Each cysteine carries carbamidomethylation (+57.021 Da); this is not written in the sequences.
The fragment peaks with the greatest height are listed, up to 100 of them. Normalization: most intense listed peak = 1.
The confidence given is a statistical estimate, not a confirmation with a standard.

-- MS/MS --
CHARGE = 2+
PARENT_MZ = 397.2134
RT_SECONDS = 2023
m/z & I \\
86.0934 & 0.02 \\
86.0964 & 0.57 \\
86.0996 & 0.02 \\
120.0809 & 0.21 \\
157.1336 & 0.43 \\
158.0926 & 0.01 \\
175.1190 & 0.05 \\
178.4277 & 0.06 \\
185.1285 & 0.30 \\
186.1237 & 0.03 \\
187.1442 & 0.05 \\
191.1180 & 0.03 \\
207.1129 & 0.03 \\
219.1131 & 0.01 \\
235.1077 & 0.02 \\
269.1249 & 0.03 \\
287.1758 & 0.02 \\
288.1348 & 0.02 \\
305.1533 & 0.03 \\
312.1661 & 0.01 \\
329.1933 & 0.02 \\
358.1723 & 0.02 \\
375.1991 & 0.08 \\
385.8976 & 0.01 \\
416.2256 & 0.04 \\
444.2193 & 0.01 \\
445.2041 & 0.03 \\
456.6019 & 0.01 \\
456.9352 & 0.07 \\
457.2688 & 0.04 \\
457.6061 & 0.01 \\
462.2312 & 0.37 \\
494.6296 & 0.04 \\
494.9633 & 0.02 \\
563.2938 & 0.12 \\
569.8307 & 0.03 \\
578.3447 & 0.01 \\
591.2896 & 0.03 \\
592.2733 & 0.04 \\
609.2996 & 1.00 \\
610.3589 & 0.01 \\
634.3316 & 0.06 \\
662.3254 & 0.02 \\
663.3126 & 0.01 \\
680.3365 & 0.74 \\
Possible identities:
#1 IAFSAT[Formyl]R - highly likely, 85%
Molecular formula: C35H56N10O11; Theoretical neutral mass: 792.4130 Da; Mass error: -1.0 ppm; Matched intensity: 85%; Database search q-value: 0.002; Protein match: Complement C1q subcomponent subunit B (C1QB, P02746); Protein positions: 122-128; Observed mass: 792.412 Da
Explained peaks: 86.0964 immonium L/I; 120.0809 immonium F; 157.1336 a2; 158.0926 y1-NH3; 175.1190 y1; 185.1285 b2; 191.1180 int(AF-CO); 207.1129 int(FS-CO); 219.1131 int(AF); 235.1077 int(FS); 305.1533 y5²⁺; 358.1723 y3-NH3; 375.1991 y3; 444.2193 y4-H2O; 445.2041 y4-NH3; 462.2312 y4; 591.2896 y5-H2O; 592.2733 y5-NH3; 609.2996 y5; 662.3254 y6-H2O; 663.3126 y6-NH3; 680.3365 y6

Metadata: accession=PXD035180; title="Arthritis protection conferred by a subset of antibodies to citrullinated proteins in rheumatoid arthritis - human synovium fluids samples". The sample was prepared from Homo sapiens. Experimental condition: material: synovial fluid, immunoprecipitated; clinical group: rheumatoid arthritis. The protease here was trypsin. Data were collected with HCD fragmentation on Orbitrap Fusion Lumos.